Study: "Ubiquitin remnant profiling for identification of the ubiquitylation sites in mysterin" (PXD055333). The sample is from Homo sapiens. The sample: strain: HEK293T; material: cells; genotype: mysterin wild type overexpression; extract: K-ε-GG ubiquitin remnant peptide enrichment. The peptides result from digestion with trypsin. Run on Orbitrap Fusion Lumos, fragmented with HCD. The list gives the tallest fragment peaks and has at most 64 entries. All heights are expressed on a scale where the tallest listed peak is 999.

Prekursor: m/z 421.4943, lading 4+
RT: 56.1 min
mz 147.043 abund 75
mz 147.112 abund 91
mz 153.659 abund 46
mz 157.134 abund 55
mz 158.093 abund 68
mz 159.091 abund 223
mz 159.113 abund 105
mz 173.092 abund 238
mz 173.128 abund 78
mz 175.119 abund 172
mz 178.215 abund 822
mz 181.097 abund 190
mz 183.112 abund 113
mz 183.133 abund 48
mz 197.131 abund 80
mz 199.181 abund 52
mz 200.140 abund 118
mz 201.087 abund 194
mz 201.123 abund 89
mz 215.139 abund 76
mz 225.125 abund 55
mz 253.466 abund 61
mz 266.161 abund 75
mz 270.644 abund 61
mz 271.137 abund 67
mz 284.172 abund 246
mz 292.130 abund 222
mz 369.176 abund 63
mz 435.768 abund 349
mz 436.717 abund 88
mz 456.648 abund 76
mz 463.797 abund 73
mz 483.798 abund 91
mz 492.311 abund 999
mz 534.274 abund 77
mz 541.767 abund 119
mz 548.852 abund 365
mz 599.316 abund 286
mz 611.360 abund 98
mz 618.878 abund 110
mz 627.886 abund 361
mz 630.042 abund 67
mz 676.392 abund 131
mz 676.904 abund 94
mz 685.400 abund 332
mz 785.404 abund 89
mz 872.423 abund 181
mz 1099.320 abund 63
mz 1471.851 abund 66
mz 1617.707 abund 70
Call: AELDGTILK(gg)SRPLR (confidence 99%)
Modified residues: a diglycine remnant of ubiquitin on K9
Molecular formula: C72H127N23O23
Share of listed intensity explained: 46%
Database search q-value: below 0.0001
Protein match: Paraspeckle component 1 (PSPC1, Q8WXF1)
Location: 135-148
Species: Homo sapiens
Measured neutral mass: 1681.948 Da
Order not fixed by the main ion series: A1-E2, G5-T6, K9-L13
Fragment assignments: 492.31 is y7^2+, 548.85 is y8^2+, 627.89 is y10^2+, 435.77 is y6^2+, 685.40 is y11^2+, 173.09 is a2, 201.09 is b2, 175.12 is y1, 676.39 is y11-H2O^2+, 618.88 is y10-H2O^2+, 611.36 is y5-NH3, 483.80 is y7-NH3^2+, 197.13 is int. TI-H2O, 215.14 is int. TI, 158.09 is y1-NH3